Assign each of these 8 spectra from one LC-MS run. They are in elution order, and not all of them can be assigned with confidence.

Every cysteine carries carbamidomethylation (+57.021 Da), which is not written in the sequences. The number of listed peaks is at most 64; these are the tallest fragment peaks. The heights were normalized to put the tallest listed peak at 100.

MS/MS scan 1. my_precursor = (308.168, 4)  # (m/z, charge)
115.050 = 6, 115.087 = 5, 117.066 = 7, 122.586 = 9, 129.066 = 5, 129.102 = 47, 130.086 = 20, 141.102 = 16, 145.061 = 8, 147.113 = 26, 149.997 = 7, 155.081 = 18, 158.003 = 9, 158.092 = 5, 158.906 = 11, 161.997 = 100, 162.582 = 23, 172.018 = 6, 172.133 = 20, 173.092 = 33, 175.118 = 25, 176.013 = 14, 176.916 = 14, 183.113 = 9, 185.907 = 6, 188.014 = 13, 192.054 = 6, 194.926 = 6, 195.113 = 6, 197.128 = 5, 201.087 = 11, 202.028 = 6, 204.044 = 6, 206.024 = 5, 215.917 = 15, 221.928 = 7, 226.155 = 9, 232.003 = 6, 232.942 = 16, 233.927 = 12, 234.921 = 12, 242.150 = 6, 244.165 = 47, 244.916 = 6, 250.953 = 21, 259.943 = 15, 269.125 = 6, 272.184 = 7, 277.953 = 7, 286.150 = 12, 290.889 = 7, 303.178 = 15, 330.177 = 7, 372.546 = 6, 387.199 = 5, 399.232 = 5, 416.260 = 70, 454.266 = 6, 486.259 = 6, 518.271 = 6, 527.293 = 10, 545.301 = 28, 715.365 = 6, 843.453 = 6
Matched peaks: [(147.113, "y1"), (244.165, "y2"), (122.586, "y2(2+)"), (715.365, "y6"), (843.453, "y7"), (145.061, "b2"), (387.199, "b3"), (129.102, "y1-H2O"), (130.086, "y1-NH3"), (226.155, "y2-H2O"), (117.066, "a2")]
Likeliest peptide: SGK(gg)KLEDNPK (medium, 80%); or SGKK(gg)LEDNPK (very low, 10%)
The doubt is over which residue is modified.
From protein: Elongation factor 1-alpha 2 (Eef1a2, P62631) | Residues: 383-392 | Observed mass: 1228.643 Da

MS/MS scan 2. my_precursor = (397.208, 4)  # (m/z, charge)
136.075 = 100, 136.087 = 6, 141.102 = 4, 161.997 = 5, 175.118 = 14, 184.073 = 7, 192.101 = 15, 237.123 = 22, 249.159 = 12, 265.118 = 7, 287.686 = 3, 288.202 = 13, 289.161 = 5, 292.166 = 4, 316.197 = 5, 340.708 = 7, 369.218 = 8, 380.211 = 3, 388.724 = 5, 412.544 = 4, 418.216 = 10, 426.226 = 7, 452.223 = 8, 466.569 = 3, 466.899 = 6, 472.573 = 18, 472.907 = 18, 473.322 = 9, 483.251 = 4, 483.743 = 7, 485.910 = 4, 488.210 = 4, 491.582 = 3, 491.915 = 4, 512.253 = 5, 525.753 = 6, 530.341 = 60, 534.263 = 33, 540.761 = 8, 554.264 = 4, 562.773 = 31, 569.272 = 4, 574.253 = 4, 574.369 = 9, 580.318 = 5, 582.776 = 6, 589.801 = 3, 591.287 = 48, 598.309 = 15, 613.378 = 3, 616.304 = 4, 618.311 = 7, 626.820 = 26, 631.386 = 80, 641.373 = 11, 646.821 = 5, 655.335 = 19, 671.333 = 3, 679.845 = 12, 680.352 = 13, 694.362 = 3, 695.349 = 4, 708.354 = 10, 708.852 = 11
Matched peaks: [(175.118, "y1"), (289.161, "y2"), (452.223, "y3"), (580.318, "y4"), (695.349, "y5"), (426.226, "y6(2+)"), (483.743, "y7(2+)"), (534.263, "y8(2+)"), (655.335, "y9(2+)"), (491.582, "y10(3+)"), (525.753, "y8-NH3(2+)"), (646.821, "y9-NH3(2+)"), (249.159, "a2"), (488.210, "int. TDRD"), (136.075, "imm Y"), (491.915, "y10(3+) 13C")]
Likeliest peptide: IYK(gg)TDRDKYNR (fairly high, 85%); or IYKTDRDK(gg)YNR (very low, 15%)
The doubt is over which residue is modified.
Calculated monoisotopic mass: 1584.8009 Da | Bond coverage: 10 of 10 | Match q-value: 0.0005 | Observed mass: 1584.803 Da

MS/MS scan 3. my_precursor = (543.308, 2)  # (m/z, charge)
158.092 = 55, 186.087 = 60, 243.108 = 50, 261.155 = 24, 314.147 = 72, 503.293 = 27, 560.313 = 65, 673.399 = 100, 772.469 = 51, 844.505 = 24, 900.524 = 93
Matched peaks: [(261.155, "y3"), (503.293, "y4"), (560.313, "y5"), (673.399, "y6"), (772.469, "y7"), (900.524, "y9"), (186.087, "b2"), (243.108, "b3"), (314.147, "b4"), (158.092, "a2")]
Likeliest peptide: NAGAVIGK(gg)GGK (high, 99%)
Calculated monoisotopic mass: 1084.5989 Da | Bond coverage: 7 of 10 | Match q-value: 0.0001 | From protein: Heterogeneous nuclear ribonucleoprotein K (Hnrnpk, P61979) | Residues: 53-63 | Observed mass: 1084.601 Da

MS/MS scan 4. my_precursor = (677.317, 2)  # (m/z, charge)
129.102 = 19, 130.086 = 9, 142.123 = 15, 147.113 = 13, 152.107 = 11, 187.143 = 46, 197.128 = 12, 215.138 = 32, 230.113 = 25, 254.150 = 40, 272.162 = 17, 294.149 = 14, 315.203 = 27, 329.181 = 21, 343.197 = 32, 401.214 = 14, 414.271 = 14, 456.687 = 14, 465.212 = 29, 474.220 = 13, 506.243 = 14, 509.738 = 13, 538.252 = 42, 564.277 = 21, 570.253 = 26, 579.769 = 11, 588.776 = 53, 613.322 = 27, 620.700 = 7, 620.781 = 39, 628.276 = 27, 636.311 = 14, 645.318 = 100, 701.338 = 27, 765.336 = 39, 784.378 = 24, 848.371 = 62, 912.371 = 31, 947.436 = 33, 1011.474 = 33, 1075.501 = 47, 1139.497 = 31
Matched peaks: [(147.113, "y1"), (294.149, "y2"), (465.212, "y4"), (628.276, "y5"), (765.336, "y6"), (912.371, "y7"), (456.687, "y7(2+)"), (1139.497, "y10"), (570.253, "y10(2+)"), (620.781, "y11(2+)"), (215.138, "b2"), (272.162, "b3"), (343.197, "b4"), (129.102, "y1-H2O"), (130.086, "y1-NH3"), (401.214, "y4-CH4SO"), (564.277, "y5-CH4SO"), (701.338, "y6-CH4SO"), (848.371, "y7-CH4SO"), (947.436, "y8-CH4SO"), (1075.501, "y10-CH4SO"), (538.252, "y10-CH4SO(2+)"), (588.776, "y11-CH4SO(2+)"), (197.128, "b2-H2O"), (254.150, "b3-H2O"), (187.143, "a2"), (315.203, "a4"), (645.318, "prec-CH4SO(2+)"), (230.113, "int. TGA"), (329.181, "int. TGAV")]
Likeliest peptide: LTGAVM(ox)HYGNM(ox)K (high, 99%)
Calculated monoisotopic mass: 1352.6217 Da | Bond coverage: 10 of 11 | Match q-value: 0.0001 | Observed mass: 1352.619 Da

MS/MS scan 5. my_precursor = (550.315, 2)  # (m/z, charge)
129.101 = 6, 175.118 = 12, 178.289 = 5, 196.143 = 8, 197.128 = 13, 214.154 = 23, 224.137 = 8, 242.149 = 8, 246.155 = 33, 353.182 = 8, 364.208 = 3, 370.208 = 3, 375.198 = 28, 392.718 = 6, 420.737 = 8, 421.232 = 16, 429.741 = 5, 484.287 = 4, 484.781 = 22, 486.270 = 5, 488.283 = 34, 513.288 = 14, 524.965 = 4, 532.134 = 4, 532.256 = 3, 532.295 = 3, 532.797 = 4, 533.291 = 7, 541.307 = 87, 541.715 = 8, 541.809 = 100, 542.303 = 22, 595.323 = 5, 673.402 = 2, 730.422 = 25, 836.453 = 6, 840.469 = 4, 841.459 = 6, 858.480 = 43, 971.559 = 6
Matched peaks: [(175.118, "y1"), (246.155, "y2"), (375.198, "y3"), (488.283, "y4"), (730.422, "y5"), (858.480, "y6"), (429.741, "y6(2+)"), (971.559, "y7"), (242.149, "b2"), (370.208, "b3"), (840.469, "y6-H2O"), (420.737, "y6-H2O(2+)"), (421.232, "y6-NH3(2+)"), (224.137, "b2-H2O"), (353.182, "b3-NH3"), (595.323, "b4-NH3"), (836.453, "b6-H2O"), (214.154, "a2"), (541.307, "prec-H2O(2+)"), (484.287, "int. IQK(gg)"), (541.809, "prec-H2O(2+) 13C")]
Likeliest peptide: QIQK(gg)LEAR (low, 50%); or QLQK(gg)LEAR (low, 50%)
Leucine and isoleucine cannot be told apart here.
Observed mass: 1098.615 Da

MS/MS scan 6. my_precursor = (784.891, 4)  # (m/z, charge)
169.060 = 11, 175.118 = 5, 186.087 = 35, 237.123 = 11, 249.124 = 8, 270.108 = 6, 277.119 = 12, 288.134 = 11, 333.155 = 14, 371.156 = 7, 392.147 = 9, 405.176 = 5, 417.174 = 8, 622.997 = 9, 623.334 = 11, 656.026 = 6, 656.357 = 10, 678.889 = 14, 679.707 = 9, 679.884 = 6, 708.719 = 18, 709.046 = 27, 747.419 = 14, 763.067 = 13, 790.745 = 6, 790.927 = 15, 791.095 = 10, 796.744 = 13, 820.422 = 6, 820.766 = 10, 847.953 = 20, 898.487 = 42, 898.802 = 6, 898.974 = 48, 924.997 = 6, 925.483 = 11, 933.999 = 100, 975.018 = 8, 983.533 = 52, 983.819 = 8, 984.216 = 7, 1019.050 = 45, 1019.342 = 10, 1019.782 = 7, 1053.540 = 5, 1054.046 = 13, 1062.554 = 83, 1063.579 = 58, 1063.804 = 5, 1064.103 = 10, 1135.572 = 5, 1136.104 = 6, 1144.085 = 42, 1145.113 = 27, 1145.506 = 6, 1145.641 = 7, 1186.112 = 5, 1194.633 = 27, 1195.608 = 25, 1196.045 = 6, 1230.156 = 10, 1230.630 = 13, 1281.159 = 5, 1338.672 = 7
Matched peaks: [(175.118, "y1"), (678.889, "y13(2+)"), (747.419, "y14(2+)"), (790.927, "y15(2+)"), (847.953, "y16(2+)"), (898.487, "y17(2+)"), (933.999, "y18(2+)"), (622.997, "y18(3+)"), (983.533, "y19(2+)"), (656.026, "y19(3+)"), (1019.050, "y20(2+)"), (679.707, "y20(3+)"), (1062.554, "y21(2+)"), (708.719, "y21(3+)"), (1144.085, "y22(2+)"), (763.067, "y22(3+)"), (1194.633, "y23(2+)"), (796.744, "y23(3+)"), (1230.156, "y24(2+)"), (820.422, "y24(3+)"), (186.087, "b2"), (333.155, "b3"), (924.997, "y18-H2O(2+)"), (925.483, "y18-NH3(2+)"), (975.018, "y19-NH3(2+)"), (1054.046, "y21-NH3(2+)"), (1135.572, "y22-NH3(2+)"), (1186.112, "y23-NH3(2+)"), (169.060, "b2-NH3"), (249.124, "int. FE-CO"), (277.119, "int. FE"), (392.147, "int. FED"), (623.334, "y18(3+) 13C"), (656.357, "y19(3+) 13C")]
Likeliest peptide: ANFEDTATYSAVATNSHGQVSTNAAVVVRR (high, 99%)
Calculated monoisotopic mass: 3135.5334 Da | Bond coverage: 15 of 29 | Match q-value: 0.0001 | From protein: Myomesin 2 (Myom2, Q14BI5) | Residues: 219-248 | Observed mass: 3135.535 Da

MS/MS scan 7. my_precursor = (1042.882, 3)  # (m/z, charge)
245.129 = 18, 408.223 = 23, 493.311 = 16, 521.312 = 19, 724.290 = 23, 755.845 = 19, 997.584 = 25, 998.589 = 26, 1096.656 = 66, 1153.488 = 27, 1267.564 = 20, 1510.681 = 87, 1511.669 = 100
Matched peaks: [(724.290, "y6"), (1510.681, "y13"), (755.845, "y13(2+)"), (997.584, "b9"), (1096.656, "b10"), (245.129, "int. PF"), (408.223, "int. PGPVG"), (998.589, "b9 13C")]
Likeliest peptide: KTIIVDVLDVPGPVGIPFLSDNLTNDSCK (low, 60%)
Observed mass: 3125.624 Da

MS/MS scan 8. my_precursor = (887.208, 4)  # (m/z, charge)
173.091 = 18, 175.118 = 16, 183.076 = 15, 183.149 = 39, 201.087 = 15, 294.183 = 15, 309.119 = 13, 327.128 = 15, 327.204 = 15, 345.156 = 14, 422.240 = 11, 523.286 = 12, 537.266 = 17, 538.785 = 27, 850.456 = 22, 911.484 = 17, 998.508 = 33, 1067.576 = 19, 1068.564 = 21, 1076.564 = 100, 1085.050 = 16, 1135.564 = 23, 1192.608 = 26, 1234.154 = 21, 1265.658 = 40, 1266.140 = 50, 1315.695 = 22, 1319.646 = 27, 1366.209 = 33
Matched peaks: [(294.183, "y2"), (422.240, "y4"), (523.286, "y5"), (850.456, "y8"), (1076.564, "y10"), (538.785, "y10(2+)"), (1319.646, "y13"), (1085.050, "y20(2+)"), (1135.564, "y21(2+)"), (1265.658, "y23(2+)"), (201.087, "b2"), (183.076, "b2-H2O"), (327.128, "b4-H2O"), (537.266, "b6-H2O"), (998.508, "b10-H2O"), (173.091, "a2")]
Likeliest peptide: EASGPINFTVFLTM(ox)FGEKLKGADPEDVITGAFK (fairly high, 90%)
Calculated monoisotopic mass: 3544.7800 Da | Bond coverage: 10 of 32 | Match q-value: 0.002 | Observed mass: 3544.803 Da

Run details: Species: Mus musculus. Sample conditions: material: tibialis anterior muscle (pooled); extract: diGly (K-ε-GG) ubiquitin remnant peptide enrichment. Digestion was done with trypsin. How were the spectra acquired? On Orbitrap Fusion Lumos, using HCD.